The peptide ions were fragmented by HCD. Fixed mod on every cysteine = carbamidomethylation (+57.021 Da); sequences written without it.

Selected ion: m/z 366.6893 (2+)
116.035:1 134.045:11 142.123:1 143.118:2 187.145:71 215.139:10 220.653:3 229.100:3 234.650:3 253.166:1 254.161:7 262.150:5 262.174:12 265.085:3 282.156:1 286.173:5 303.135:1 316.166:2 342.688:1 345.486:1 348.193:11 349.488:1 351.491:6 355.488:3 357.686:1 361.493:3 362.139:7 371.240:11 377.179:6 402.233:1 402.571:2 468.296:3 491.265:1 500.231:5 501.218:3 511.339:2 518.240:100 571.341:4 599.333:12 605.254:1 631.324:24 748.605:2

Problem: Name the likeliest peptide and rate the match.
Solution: TIRPMD
ID confidence: 0.95
Close rivals: none close

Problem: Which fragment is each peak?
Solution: 116.035: y1-H2O | 134.045: y1 | 187.145: a2 | 215.139: b2 | 229.100: int. PM | 234.650: b4++ | 254.161: int. RP | 265.085: y2 | 316.166: y5++ | 357.686: prec-H2O++ | 362.139: y3 | 371.240: b3 | 468.296: b4 | 500.231: y4-H2O | 501.218: y4-NH3 | 518.240: y4 | 571.341: a5 | 599.333: b5 | 631.324: y5

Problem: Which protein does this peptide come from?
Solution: Pyruvate dehydrogenase E1 component subunit beta, mitochondrial (PDHB, P11177), residues 270 to 275.

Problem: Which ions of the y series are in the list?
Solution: y1, y2, y3, y4 and y5.